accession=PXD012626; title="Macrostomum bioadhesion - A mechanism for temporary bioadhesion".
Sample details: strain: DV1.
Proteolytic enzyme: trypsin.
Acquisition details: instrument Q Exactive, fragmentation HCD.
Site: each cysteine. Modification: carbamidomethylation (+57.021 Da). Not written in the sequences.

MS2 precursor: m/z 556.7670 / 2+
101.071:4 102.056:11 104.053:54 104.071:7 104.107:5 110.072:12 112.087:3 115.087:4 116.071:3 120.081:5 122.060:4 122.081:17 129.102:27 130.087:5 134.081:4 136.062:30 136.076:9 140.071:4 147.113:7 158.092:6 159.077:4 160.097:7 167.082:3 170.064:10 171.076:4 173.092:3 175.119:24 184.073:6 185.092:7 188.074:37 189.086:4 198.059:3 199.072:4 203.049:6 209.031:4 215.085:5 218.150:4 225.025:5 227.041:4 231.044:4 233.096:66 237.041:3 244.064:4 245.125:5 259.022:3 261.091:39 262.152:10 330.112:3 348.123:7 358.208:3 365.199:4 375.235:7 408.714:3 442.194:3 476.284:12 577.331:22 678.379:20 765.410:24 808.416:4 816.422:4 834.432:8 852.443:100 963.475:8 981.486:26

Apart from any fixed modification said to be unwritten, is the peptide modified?
No, there is none to report.

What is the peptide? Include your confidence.
MESSTTTLSR
Estimated probability: 0.99

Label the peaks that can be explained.
  102.056 imm(E)
  104.053 imm(M)
  112.087 imm(R-NH3)
  158.092 y1-NH3
  171.076 int. ST-H2O
  175.119 y1
  189.086 int. ST
  233.096 a2
  245.125 y2-NH3
  261.091 b2
  262.152 y2
  330.112 b3-H2O
  348.123 b3
  358.208 y3-NH3
  375.235 y3
  476.284 y4
  577.331 y5
  678.379 y6
  765.410 y7
  834.432 y8-H2O
  852.443 y8
  963.475 y9-H2O
  981.486 y9

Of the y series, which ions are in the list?
y1, y2, y3, y4, y5, y6, y7, y8 and y9.

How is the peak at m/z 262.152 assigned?
The identity of the m/z 262.152 peak is y2: the last 2 residues (SR), charge 1+.